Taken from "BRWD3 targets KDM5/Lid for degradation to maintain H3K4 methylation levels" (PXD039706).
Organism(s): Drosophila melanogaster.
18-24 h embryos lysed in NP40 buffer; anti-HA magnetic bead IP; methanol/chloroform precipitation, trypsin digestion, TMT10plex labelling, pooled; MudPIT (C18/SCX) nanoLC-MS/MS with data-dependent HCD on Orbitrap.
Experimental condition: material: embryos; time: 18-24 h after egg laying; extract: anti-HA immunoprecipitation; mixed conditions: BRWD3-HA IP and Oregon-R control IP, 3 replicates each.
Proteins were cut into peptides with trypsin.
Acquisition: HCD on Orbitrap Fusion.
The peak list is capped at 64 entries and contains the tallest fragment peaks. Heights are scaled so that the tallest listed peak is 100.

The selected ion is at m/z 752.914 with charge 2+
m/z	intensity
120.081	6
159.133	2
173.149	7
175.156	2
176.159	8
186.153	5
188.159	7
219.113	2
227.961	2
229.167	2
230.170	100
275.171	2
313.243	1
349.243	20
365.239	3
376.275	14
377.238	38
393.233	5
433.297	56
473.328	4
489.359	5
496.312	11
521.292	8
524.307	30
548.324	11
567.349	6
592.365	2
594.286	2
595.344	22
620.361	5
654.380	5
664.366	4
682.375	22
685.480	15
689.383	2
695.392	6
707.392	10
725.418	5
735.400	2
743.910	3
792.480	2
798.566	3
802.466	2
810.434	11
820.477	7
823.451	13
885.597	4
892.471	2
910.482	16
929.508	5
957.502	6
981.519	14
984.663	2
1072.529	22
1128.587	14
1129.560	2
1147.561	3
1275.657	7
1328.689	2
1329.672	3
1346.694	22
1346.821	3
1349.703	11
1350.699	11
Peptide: [+229.1629]-FFASAGFDGK[+229.1629]
Certainty: very strong
Monoisotopic mass: 1503.8128 Da | Share of listed intensity explained: 72% | Precursor neutral mass: 1503.813 Da | Order taken from the database: A5-G6
Assignments: 376.275: y1 +K[+229.1629] | 433.297: y2 +G | 548.324: y3 +D | 695.392: y4 +F | 823.451: y6 +AG | 910.482: y7 +S | 981.519: y8 +A | 1128.587: y9 +F | 377.238: b1 +[+229.1629]-F | 524.307: b2 +F | 595.344: b3 +A | 682.375: b4 +S | 810.434: b6 +AG | 957.502: b7 +F | 1072.529: b8 +D | 1129.560: b9 +G | 892.471: y7-H2O | 664.366: b4-H2O | 735.400: b5-H2O | 349.243: a1 | 496.312: a2 | 567.349: a3 | 654.380: a4 | 929.508: a7 | 743.910: parent-H2O++ | 219.113: int. FA | 120.081: immonium F | 230.170: tag ion